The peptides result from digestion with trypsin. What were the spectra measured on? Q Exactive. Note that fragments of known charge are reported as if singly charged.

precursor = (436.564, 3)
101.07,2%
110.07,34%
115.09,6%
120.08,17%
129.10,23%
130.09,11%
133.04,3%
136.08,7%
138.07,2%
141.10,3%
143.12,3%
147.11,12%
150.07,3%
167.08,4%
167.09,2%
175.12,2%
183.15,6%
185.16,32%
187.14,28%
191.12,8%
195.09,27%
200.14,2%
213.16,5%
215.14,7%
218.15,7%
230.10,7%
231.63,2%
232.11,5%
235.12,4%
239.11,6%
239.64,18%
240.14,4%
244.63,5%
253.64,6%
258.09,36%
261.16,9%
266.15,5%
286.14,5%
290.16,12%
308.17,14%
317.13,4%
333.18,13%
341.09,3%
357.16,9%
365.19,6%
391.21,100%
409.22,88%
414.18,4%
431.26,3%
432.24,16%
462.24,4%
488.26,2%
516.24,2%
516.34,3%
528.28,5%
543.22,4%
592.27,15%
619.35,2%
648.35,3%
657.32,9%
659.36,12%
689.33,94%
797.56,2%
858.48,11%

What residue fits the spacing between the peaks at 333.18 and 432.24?
Gap 99.06: valine (V), residue mass 99.07.

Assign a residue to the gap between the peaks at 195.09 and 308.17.
A residue mass of 113.08, that of leucine or isoleucine (L/I), matches the observed gap of 113.08.

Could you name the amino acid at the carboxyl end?
Residue: lysine (K).

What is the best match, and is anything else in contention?
HGLTPIPC[Carbamidomethyl]VGEK (99%)

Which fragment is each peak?
391.21,b(4)-H2O
689.33,y(6)
409.22,b(4)
258.09,PC[Carbamidomethyl] internal
110.07,imm(H)
187.14,LT-CO internal
195.09,b(2)
129.10,y(1)-H2O
432.24,y(4)
592.27,y(5)
308.17,b(3)
333.18,y(3)
290.16,b(3)-H2O
147.11,y(1)
130.09,y(1)-NH3
357.16,PC[Carbamidomethyl]V internal
215.14,LT internal
230.10,PC[Carbamidomethyl]-CO internal
253.64,b(5)(2+)
286.14,VGE internal
244.63,b(5)-H2O(2+)
317.13,C[Carbamidomethyl]VG internal
543.22,PC[Carbamidomethyl]VGE internal
414.18,PC[Carbamidomethyl]VG internal
133.04,imm(C(cam))
167.09,y(3)(2+)
619.35,b(6)
488.26,b(9)(2+)

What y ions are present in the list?
y1, y3, y4, y5 and y6.

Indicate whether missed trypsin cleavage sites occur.
Missed sites: 0.

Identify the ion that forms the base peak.
You are looking at b(4)-H2O at m/z 391.21, which corresponds to the first 4 residues (HGLT), charge 1+ after loss of water.

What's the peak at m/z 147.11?
Ion: y(1). m/z: 147.11. Corresponds to the last residue (K), charge 1+.